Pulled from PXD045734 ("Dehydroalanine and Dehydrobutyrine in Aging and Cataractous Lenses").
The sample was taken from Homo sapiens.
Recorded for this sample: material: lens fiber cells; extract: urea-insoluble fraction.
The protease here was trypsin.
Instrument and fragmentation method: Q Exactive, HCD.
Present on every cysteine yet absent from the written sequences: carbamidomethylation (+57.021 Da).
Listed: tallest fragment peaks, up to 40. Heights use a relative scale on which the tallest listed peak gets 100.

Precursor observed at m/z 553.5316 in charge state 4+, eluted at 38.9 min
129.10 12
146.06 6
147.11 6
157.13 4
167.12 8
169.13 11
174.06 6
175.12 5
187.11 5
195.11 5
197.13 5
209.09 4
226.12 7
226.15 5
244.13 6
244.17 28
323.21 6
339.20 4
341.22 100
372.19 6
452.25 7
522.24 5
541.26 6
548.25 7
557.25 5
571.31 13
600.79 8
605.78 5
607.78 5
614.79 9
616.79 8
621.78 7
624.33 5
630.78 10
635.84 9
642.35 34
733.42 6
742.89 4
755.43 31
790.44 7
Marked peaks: y1-H2O+ 129.10, y1+ 147.11, internal-PP-CO 167.12, internal-PV-CO 169.13, internal-PP 195.11, internal-PV 197.13, b2-H2O+ 226.12, y2-H2O+ 226.15, b2+ 244.13, y2+ 244.17, y3-H2O+ 323.21, y3+ 341.22, b3+ 372.19, y4-H2O+ 452.25, b9-H2O++ 548.25, b9++ 557.25, y5+ 571.31, b10-H2O++ 621.78, y6-H2O+ 624.33, b10++ 630.78, y6+ 642.35, y7+ 755.43
Top candidate: DKQW(diox)HLEGSFPVLATEPPK
Chance of being right: 80%
Observed mass: 2210.097 Da